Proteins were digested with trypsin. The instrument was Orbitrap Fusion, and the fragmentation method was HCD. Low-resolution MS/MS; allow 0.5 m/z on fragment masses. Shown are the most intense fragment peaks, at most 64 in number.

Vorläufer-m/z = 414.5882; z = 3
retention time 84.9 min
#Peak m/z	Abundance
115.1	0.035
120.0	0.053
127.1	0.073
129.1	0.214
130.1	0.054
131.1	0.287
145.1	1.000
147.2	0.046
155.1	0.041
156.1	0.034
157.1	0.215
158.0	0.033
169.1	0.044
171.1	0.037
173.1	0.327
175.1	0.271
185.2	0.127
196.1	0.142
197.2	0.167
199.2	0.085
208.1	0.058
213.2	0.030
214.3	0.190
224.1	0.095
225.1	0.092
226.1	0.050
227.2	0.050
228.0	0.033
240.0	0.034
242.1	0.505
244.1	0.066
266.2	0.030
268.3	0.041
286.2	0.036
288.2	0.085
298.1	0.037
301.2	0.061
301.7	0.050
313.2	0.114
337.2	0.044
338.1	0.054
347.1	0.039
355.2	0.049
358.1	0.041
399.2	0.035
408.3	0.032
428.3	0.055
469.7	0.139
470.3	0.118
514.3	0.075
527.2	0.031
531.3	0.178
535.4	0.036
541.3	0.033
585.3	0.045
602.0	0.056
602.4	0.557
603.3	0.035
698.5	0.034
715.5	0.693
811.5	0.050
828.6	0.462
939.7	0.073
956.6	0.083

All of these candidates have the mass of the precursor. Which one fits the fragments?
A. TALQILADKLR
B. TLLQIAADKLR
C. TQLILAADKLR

A
Count the b and y ions that match: 14 for A, 8 for B and 7 for C.

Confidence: 0.99
Matched peaks: 145.1 = a2+; 715.5 = y6+; 602.4 = y5+; 828.6 = y7+; 173.1 = b2+; 175.1 = y1+; 157.1 = y1-H2O+; 531.3 = y4+; 288.2 = y2+; 956.6 = y8+; 514.3 = y4-NH3+; 301.7 = y5++; 811.5 = y7-NH3+; 268.3 = b3-H2O+; 286.2 = b3+; 535.4 = y9++; 603.3 = y5+ isotope; 698.5 = y6-NH3+; 266.2 = y4++